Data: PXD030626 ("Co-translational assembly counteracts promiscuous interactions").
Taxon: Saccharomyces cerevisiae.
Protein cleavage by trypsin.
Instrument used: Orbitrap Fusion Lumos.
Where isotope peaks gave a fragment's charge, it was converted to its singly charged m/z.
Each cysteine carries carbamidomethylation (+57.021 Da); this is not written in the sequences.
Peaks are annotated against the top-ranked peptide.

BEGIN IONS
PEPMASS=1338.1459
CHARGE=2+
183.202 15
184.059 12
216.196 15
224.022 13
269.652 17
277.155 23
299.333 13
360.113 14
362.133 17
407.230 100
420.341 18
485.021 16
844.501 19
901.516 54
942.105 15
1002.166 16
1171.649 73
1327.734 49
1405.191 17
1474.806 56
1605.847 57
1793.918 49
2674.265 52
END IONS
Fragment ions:
362.13,b3-H2O
407.23,y3
844.50,y7
901.52,y8
1171.65,y11
1327.73,y13
1474.81,y14
1605.85,y15
1793.92,y17
Best hit: DTYSSGSALGMMFGVGNVGPNLLPYK
Est. probability: 90%
Mods: none
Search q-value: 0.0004
Species: Saccharomyces cerevisiae
Order not shown by the fragments: D1-L9, G10-M11, G14-V15, G16-V18, P20-L23, P24-K26